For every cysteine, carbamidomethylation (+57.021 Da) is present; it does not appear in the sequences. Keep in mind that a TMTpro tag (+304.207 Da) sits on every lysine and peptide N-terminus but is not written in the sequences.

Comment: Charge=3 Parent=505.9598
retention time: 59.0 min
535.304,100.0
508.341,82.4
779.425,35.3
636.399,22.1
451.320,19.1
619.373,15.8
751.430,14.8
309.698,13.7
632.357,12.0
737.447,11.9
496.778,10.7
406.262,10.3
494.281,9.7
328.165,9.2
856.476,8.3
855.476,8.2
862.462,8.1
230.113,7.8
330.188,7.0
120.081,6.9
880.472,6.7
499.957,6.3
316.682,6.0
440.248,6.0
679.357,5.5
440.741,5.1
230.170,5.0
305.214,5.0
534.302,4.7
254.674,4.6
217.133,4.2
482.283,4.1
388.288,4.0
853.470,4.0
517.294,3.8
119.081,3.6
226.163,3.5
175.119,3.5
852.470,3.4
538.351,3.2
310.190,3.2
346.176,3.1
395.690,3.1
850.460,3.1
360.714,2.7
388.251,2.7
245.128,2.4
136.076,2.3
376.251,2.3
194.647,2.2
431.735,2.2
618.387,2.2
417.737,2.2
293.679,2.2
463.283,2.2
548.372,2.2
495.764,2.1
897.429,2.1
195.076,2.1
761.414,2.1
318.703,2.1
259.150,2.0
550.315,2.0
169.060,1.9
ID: TEPFTQGK (confidence 99%)
Calculated mass: 1514.8590 Da | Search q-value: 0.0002 | Organism: Homo sapiens
Annotated peaks: 120.081 Imm-F; 217.133 int PF-CO; 226.163 y1++; 230.113 int TQ; 245.128 int PF; 254.674 y2++; 305.214 tag ion; 310.190 y3-NH3++; 318.703 y3++; 328.165 int PFT-H2O; 346.176 int PFT; 360.714 y4-NH3++; 406.262 b1+; 451.320 y1+; 482.283 y6-H2O++; 499.957 precursor-H2O+++; 508.341 y2+; 517.294 b2-H2O+; 535.304 b2+; 618.387 y3-H2O+; 619.373 y3-NH3+; 632.357 b3+; 636.399 y3+; 737.447 y4+; 751.430 a4+; 761.414 b4-H2O+; 779.425 b4+; 862.462 b5-H2O+; 880.472 b5+

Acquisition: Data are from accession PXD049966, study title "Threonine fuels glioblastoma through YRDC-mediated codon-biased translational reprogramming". Species of origin: Homo sapiens. Cell pellets lysed in NP-40 buffer with protease and phosphatase inhibitors; 50 µg protein trypsin-digested, TMTpro labelled, fractionated, and analysed on an Orbitrap Fusion Lumos with MS2 acquisition. Experimental condition: strain: GSC456; material: glioblastoma stem cells; health: glioblastoma; fraction: 04. Digestion of the proteins employed trypsin. Instrument: Orbitrap Fusion Lumos; fragmentation: HCD.